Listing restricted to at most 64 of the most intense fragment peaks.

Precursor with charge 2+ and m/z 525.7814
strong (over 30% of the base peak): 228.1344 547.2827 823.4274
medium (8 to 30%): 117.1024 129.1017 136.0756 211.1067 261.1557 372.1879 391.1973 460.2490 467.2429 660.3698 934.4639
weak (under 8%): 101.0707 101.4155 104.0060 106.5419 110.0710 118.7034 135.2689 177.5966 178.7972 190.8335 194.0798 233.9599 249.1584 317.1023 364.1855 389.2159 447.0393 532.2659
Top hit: VQYLSAQNK (secure, 99%)
Elemental formula: C46H75N13O15; Calculated mass: 1049.5506 Da; Mass error: -2.2 ppm; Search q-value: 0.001; Observed mass: 1049.548 Da; Residues the ladder does not order: V1-Q2, N8-K9
Labelled peaks:
| m/z | ion |
|---|---|
| 101.07 | immonium Q |
| 129.10 | y1-H2O |
| 136.08 | immonium Y |
| 211.11 | b2-NH3 |
| 228.13 | b2 |
| 261.16 | y2 |
| 364.19 | int(YLS) |
| 372.19 | y3-NH3 |
| 389.22 | y3 |
| 391.20 | b3 |
| 460.25 | y4 |
| 467.24 | y8-H2O++ |
| 547.28 | y5 |
| 660.37 | y6 |
| 823.43 | y7 |
| 934.46 | y8-NH3 |

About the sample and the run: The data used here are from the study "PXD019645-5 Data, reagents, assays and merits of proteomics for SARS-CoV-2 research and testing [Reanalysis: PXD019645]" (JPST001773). Cell lysate digested and fractionated offline (about 48 fractions); fractions analysed by LC-MS/MS on an Orbitrap Fusion Lumos, processed with MaxQuant. The peptides come from proteins digested with trypsin. Data were collected on Orbitrap Fusion Lumos.